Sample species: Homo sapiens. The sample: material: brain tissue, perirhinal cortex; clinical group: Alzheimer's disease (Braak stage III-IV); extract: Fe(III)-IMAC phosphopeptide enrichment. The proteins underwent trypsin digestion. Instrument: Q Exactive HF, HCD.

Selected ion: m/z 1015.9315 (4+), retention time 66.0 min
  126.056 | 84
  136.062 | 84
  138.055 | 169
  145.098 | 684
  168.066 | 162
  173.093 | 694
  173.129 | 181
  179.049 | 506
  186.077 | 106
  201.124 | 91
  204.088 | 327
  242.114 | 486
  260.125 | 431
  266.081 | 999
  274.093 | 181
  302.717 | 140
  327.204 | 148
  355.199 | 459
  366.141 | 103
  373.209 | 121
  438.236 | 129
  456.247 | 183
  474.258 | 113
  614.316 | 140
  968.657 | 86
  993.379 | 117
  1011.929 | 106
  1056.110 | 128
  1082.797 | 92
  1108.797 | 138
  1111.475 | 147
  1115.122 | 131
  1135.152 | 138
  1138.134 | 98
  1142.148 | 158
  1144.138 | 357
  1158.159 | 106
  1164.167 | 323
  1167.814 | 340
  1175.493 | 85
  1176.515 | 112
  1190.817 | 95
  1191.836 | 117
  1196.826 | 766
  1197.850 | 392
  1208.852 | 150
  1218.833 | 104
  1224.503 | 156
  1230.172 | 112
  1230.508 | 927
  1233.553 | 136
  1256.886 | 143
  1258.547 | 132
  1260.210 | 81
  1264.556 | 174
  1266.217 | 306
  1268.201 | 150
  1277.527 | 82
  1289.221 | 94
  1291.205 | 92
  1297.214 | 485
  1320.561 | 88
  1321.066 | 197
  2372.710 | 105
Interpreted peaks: {"179.049": "y1", "266.081": "y2", "993.379": "y8", "1277.527": "y11", "1230.172": "y34^3", "1320.561": "y37^3", "173.093": "b2", "260.125": "b3", "373.209": "b4", "474.258": "b5", "242.114": "b3-18", "355.199": "b4-18", "456.247": "b5-18", "614.316": "b7-18", "1258.547": "b25-98^2", "145.098": "a2"}
Proposed peptides: {"TASLTSASS(ph)VDGSRPQAC(cam)THSESSEGLGQVNHTM(ox)EVSC(cam)": "very low, 20%", "TASLTSASSVDGS(ph)RPQAC(cam)THSESSEGLGQVNHTM(ox)EVSC(cam)": "very low, 15%", "TASLTSAS(ph)SVDGSRPQAC(cam)THSESSEGLGQVNHTM(ox)EVSC(cam)": "very low, 15%", "TASLTSASSVDGSRPQAC(cam)THS(ph)ESSEGLGQVNHTM(ox)EVSC(cam)": "very low, 10%", "anything else": "low, 40%"}
Same sequence; the site is what is uncertain.
Precursor neutral mass: 4059.697 Da